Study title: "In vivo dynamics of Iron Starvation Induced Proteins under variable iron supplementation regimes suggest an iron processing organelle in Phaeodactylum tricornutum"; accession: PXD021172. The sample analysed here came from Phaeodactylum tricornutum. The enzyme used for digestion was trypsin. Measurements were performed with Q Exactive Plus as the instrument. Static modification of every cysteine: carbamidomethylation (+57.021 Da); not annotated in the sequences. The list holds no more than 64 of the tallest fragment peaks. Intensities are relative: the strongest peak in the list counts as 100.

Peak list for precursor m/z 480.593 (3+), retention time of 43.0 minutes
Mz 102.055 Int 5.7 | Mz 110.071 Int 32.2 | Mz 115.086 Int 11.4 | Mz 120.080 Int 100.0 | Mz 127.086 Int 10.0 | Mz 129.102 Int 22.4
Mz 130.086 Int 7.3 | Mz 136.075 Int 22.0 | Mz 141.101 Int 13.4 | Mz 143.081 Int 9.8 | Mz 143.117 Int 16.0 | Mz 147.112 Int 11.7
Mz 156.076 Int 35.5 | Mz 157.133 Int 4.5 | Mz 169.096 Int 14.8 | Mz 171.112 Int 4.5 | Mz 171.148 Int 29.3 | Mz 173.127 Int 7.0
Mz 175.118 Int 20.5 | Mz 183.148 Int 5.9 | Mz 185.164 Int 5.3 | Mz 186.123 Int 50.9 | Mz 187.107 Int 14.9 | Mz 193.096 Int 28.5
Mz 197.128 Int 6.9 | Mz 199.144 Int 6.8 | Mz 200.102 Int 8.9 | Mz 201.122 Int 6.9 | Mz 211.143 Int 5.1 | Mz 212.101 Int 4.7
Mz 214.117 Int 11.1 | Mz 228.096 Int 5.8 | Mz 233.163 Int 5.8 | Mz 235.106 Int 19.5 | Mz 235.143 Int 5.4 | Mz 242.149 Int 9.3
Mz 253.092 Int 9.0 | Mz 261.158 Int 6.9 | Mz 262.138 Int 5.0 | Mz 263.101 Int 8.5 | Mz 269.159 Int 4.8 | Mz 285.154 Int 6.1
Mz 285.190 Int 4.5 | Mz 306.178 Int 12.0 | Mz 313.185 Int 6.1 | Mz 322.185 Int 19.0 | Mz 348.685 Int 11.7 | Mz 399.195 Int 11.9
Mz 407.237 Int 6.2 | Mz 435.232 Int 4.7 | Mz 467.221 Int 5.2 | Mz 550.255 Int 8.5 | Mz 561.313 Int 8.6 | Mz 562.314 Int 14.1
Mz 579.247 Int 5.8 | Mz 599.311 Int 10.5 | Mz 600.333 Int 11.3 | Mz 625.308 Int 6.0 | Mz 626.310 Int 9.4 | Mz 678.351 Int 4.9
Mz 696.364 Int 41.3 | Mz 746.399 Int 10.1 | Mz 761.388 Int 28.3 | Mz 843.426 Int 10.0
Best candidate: NVAAAGLFPSLHDK 99%
Modified residues: none; Calculated monoisotopic mass: 1438.7569 Da; Intensity explained: 44%; Bond coverage: 8 of 13; Protein match: Uncharacterized protein (PHATRDRAFT_43302, B7FRT1); Species: Phaeodactylum tricornutum; Residues the ladder does not order: N1-V2, A4-L7, S10-L11
Peak identities: y1 +K (147.112), y2 +D (262.138), y3 +H (399.195), y3^2 (200.102), y5 +SL (599.311), y6 +P (696.364), y6^2 (348.685), y7 +F (843.426), b2 +NV (214.117), b3 +A (285.154), y1-H2O (129.102), y1-NH3 (130.086), y6-H2O (678.351), b6-NH3 (467.221), a2 (186.123), internal VAA (242.149), internal VAAA (313.185), internal PSLH (435.232), internal PSLHD (550.255), H immonium (110.071), F immonium (120.080)